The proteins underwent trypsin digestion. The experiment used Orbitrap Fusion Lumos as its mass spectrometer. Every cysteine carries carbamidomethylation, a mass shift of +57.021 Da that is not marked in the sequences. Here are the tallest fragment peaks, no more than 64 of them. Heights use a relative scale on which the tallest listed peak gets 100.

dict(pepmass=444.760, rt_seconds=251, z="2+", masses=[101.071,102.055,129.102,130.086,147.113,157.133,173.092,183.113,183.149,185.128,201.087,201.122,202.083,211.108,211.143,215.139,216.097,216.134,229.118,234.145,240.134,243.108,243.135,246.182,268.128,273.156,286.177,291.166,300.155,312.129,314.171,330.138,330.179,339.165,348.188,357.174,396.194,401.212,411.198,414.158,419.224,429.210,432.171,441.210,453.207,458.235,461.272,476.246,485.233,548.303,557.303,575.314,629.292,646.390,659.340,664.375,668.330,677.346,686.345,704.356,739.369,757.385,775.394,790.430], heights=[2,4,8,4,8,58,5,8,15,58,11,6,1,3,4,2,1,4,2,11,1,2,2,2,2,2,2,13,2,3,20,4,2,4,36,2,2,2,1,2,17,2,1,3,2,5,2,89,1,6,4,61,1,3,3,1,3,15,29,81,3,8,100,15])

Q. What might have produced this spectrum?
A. {"SLINLGGSK": 0.99}

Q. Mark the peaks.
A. 129.102 [y_1-H2O]; 130.086 [y_1-NH3]; 147.113 [y_1]; 183.113 [b_2-H2O]; 201.122 [b_2]; 202.083 [int(GGS)]; 216.134 [y_2-H2O]; 234.145 [y_2]; 273.156 [y_3-H2O]; 291.166 [y_3]; 330.179 [y_4-H2O]; 348.188 [y_4]; 461.272 [y_5]; 557.303 [y_6-H2O]; 575.314 [y_6]

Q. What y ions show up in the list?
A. y1, y2, y3, y4, y5 and y6.

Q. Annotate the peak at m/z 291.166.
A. m/z 291.166 is due to y_3, that is, the last 3 residues (GSK), charge 1+.

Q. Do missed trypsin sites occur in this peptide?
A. No, none.

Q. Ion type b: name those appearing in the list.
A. b2.